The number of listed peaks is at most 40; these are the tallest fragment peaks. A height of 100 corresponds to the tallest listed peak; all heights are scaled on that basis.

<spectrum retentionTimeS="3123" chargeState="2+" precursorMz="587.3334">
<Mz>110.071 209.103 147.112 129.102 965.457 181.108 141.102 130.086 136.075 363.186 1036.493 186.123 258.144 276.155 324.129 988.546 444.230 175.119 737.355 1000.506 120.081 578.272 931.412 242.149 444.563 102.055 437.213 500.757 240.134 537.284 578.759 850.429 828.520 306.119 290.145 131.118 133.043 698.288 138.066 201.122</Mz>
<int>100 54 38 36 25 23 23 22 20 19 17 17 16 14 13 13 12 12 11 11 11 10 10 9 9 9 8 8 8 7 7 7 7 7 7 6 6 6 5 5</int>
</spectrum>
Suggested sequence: [+57.0215]-KC[+57.0215]LVNLIEK, likely, 75% or K[+57.0215]C[+57.0215]LVNLIEK, long shot, 10%
What each peak is (top candidate):
147.112 → y1
129.102 → y1-H2O
130.086 → y1-NH3
186.123 → b1
258.144 → y2-H2O
276.155 → y2
988.546 → y8
102.055 → imm. E
828.520 → y7
133.043 → imm. C(cam)

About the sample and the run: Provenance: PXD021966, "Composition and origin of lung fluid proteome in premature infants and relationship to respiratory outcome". Sample organism: Homo sapiens. The sample: material: blood plasma; clinical group: intubated premature infant with lung injury. The proteins had been digested by trypsin. Run on Q Exactive, fragmented with HCD.